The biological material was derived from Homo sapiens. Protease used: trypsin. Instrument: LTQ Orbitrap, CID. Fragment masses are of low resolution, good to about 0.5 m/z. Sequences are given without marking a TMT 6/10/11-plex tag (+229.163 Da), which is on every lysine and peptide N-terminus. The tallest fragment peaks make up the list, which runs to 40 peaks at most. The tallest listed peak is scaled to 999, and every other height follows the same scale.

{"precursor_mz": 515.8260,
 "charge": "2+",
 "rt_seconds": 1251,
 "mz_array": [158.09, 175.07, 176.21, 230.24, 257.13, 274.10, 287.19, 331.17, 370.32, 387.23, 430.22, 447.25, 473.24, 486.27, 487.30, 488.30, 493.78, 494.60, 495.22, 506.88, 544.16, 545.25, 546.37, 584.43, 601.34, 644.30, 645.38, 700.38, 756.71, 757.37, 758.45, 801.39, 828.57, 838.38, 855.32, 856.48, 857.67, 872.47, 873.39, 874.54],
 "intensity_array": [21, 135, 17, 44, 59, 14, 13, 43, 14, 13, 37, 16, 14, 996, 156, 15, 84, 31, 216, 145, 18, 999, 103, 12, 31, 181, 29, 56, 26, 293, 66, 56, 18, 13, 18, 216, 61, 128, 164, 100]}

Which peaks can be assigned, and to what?
b3 (545.25) | y4 (486.27) | b5 (757.37) | b6 (856.48) | b4 (644.30) | y4 M+1 (487.30) | prec-H2O²⁺ (506.88) | y1 (175.07) | b3 M+1 (546.37) | b5 M+1 (758.45) | b6 M+1 (857.67) | y2-NH3 (257.13) | y6 (700.38) | b1 (331.17) | b2 (430.22) | y5 (601.34) | b4 M+1 (645.38) | y1-NH3 (158.09) | y2 (274.10) | y3 (387.23)

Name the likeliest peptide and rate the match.
TVDVIVR
ID confidence: 99%

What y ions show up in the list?
y1, y2, y3, y4, y5 and y6.

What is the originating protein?
Microtubule-actin cross-linking factor 1, isoforms 1/2/3/4/5 (MACF1, Q9UPN3), residues 1158 to 1164.

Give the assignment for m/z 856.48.
m/z 856.48 = b6; the first 6 residues (TVDVIV), charge 1+.